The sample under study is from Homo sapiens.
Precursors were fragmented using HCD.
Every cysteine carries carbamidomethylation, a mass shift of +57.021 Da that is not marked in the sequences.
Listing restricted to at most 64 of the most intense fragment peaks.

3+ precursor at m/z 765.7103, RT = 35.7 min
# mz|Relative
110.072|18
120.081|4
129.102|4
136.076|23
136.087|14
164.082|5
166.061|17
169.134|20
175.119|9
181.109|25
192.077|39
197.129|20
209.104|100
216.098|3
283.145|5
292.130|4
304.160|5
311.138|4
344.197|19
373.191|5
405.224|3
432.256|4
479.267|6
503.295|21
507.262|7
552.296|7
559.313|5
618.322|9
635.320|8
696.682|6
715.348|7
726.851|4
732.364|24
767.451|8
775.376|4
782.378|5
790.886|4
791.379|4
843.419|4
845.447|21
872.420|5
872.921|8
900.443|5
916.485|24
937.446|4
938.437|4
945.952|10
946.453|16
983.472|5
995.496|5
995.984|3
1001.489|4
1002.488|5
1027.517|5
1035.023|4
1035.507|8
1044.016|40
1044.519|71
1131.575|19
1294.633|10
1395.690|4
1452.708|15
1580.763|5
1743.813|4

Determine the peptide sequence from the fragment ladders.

Precursor at m/z 765.7103 and 3+, hence neutral mass 2294.109 Da.

y ladder, starting at 19.018 for water plus a proton, read from the C-terminus:
y2 304.160: +285.142 = perhaps E + R, or V + W (order unknown)
y3 432.256: +128.096 = K
y4 503.295: +71.039 = A
y5 618.322: +115.027 = D
y6 732.364: +114.042 = N
y7 845.447: +113.083 = L/I
y8 916.485: +71.038 = A
y10 1131.575: +215.090 = perhaps N + T, or Q + S (order unknown)
y11 1294.633: +163.058 = Y
y12 1395.690: +101.057 = T
y13 1452.708: +57.018 = G
y14 1580.763: +128.055 = Q
y15 1743.813: +163.050 = Y
Final y -> MH+: 551.30 = a stretch of undetermined residues

With a proton (1.007) as the starting point, the b ladder from the N-terminus reads:
b2 209.104: +208.097 = perhaps A + H (order unknown)
b4 405.224: +196.120 = perhaps P + V (order unknown)
b5 552.296: +147.072 = F
b6 715.348: +163.052 = Y
b7 843.419: +128.071 = Q
b8 900.443: +57.024 = G
b9 1001.489: +101.046 = T

From these steps alone: [208.097 Da][196.120 Da]FYQGTY[215.090 Da]ALNDAK[285.142 Da]. L stands for leucine or isoleucine, which have the same mass.

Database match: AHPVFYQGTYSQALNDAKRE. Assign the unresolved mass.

208.097 Da is AH, whose residues add up to 208.096.
196.120 Da is PV, whose residues add up to 196.121.
215.090 Da is SQ, whose residues add up to 215.091.
285.142 Da is RE, whose residues add up to 285.144.
The peptide's calculated mass is 2294.108 Da.

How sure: almost certain
Identified fragments: 110.072 = immonium H, 120.081 = immonium F, 136.076 = immonium Y, 169.134 = internal PV-28, 181.109 = a2, 197.129 = internal PV, 209.104 = b2, 216.098 = internal SQ, 283.145 = internal FY-28, 292.130 = internal YQ, 304.160 = y2, 311.138 = internal FY, 344.197 = internal PVF, 405.224 = b4, 432.256 = y3, 503.295 = y4, 507.262 = internal PVFY, 552.296 = b5, 618.322 = y5, 635.320 = internal PVFYQ, 715.348 = b6, 726.851 = y13^2, 732.364 = y6, 782.378 = b14^2, 790.886 = y14^2, 843.419 = b7, 845.447 = y7, 872.420 = y15^2, 872.921 = y15^2 isotope, 900.443 = b8, 916.485 = y8, 937.446 = y16-17^2, 945.952 = y16^2, 946.453 = y16^2 isotope, 983.472 = b9-18, 995.496 = y17^2, 1001.489 = b9, 1002.488 = b9 isotope, 1027.517 = y9-17, 1035.507 = y18-17^2, 1044.016 = y18^2, 1044.519 = y18^2 isotope, 1131.575 = y10, 1294.633 = y11, 1395.690 = y12, 1452.708 = y13, 1580.763 = y14, 1743.813 = y15